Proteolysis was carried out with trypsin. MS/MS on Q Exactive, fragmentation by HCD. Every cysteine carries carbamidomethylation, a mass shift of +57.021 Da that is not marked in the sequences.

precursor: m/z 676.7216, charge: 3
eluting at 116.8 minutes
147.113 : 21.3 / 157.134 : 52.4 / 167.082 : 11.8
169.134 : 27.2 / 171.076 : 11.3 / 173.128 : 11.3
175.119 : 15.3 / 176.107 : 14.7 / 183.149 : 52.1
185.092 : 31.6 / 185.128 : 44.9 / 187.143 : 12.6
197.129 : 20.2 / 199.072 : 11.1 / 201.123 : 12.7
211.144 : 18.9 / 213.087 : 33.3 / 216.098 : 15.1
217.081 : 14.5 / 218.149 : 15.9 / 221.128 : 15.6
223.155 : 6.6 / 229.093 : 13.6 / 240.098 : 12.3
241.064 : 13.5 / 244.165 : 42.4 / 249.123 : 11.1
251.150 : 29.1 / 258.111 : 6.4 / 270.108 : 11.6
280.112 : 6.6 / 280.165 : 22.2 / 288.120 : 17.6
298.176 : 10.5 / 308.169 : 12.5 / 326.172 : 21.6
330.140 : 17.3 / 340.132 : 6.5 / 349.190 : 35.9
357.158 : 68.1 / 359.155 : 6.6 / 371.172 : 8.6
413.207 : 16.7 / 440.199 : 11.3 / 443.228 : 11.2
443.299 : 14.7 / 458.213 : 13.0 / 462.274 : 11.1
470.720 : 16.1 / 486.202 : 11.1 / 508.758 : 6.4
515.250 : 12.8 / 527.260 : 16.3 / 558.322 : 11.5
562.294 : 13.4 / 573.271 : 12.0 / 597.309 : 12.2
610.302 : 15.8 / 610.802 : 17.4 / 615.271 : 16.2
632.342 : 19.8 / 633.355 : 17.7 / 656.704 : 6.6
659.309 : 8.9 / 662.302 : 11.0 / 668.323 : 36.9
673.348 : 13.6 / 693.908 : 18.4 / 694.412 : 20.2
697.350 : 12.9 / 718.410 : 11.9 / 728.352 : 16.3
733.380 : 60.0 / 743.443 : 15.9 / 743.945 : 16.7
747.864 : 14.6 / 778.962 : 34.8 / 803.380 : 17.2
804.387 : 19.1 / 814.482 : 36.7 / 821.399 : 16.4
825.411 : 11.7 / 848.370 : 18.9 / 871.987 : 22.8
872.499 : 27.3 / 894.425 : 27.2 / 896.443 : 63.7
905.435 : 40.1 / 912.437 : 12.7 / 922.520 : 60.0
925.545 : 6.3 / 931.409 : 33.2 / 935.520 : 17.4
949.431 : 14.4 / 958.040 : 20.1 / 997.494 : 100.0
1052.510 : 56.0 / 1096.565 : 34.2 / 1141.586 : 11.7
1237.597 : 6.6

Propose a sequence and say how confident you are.
* LATDAAVTVLRVDQIIMAK (99%)

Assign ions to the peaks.
147.113: y1
218.149: y2
349.190: y3
462.274: y4
693.908: y12++
743.443: y13++
778.962: y14++
814.482: y15++
871.987: y16++
922.520: y17++
958.040: y18++
185.128: b2
201.123: y2-NH3
157.134: a2
270.108: ATD-H2O internal
288.120: ATD internal
359.155: ATDA internal
694.412: y12++ isotope
743.945: y13++ isotope

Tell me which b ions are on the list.
b2.

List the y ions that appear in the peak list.
y1, y2, y3, y4, y12, y13, y14, y15, y16, y17 and y18.

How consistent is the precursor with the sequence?
Compared with the calculated m/z (676.7222), the error amounts to -0.9 ppm.

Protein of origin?
T-complex protein 1 subunit theta (NEMVEDRAFT_v1g244189, A7SBU6), residues 509 to 527.